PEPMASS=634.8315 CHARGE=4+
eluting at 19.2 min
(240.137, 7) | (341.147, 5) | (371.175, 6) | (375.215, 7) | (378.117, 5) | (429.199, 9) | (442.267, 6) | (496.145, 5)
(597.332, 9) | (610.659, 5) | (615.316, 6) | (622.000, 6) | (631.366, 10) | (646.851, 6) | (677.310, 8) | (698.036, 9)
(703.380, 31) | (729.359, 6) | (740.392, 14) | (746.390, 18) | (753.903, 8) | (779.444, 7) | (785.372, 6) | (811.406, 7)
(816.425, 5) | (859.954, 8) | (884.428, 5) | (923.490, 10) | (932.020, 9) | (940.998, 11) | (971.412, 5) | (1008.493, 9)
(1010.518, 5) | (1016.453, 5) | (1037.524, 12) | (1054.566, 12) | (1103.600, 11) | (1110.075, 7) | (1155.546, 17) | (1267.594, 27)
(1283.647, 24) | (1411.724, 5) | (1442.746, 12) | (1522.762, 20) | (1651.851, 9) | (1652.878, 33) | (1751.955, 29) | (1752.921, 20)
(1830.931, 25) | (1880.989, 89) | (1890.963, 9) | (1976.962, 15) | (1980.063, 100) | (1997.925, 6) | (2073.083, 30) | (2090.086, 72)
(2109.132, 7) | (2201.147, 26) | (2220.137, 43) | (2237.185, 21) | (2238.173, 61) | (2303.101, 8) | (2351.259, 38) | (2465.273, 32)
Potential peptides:
1. ADLEQVEVLQKKFDDFQKDLK | confident, 98%
Modifications: none
Molecular formula: C114H182N28O37
Calculated monoisotopic mass: 2535.3221 Da
Backbone bonds with an ion: 13 of 20
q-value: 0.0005
Residues the ladder does not order: D2-L3, L9-Q10, D14-F16, Q17-K18, D19-K21
Peak annotations:
y3	375.215
y5	631.366
y8	1008.493
y9	1155.546
y10	1283.647
y11	1411.724
y13	1652.878
y14	1751.955
y15	1880.989
y15²⁺	940.998
y16	1980.063
y17²⁺	1054.566
y17³⁺	703.380
y18	2237.185
y18³⁺	746.390
y20	2465.273
b4	429.199
b7	785.372
b8	884.428
y12-NH3	1522.762
y17-H2O	2090.086
y18-NH3	2220.137
y18-H2O²⁺	1110.075

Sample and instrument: Taxonomy: Rattus norvegicus. Conditions of this sample: material: striatal slice releasate; extract: C18 microbead capture. No digest: the peptides were measured without adding a protease. Instrument | timsTOF Pro 2.